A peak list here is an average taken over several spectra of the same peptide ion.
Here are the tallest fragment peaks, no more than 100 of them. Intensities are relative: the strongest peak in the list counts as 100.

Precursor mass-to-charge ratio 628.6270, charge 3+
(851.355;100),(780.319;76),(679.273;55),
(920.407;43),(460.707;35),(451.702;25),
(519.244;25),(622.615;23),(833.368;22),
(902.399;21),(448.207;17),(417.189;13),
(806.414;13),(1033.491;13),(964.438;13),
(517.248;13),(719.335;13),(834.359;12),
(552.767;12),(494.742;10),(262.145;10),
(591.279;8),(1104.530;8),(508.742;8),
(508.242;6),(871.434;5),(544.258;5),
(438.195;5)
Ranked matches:
  PIAHGDQNSIATC(+57.02)AADSR: 99%
Modifications: carbamidomethylation on C13
Elemental formula: C75H122N26O29S
Matched intensity: 87%
Order taken from the database: P1-D6, A15-D16, S17-R18
Fragment annotation: {"y8": 851.36, "y7": 780.32, "y6": 679.27, "b9": 920.41, "b9++": 460.71, "b9-H2O++": 451.70, "y5": 519.24, "precursor-H2O+++": 622.62, "b9-H2O": 902.40, "y4": 448.21, "b8++": 417.19, "b10": 1033.49, "y9": 964.44, "b10++": 517.25, "b7": 719.34, "b11++": 552.77, "y2": 262.15, "b6": 591.28, "b11": 1104.53, "b10-H2O++": 508.24, "b11-NH3++": 544.26}

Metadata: The sample is from Zea mays. Spectra were acquired by CID fragmentation.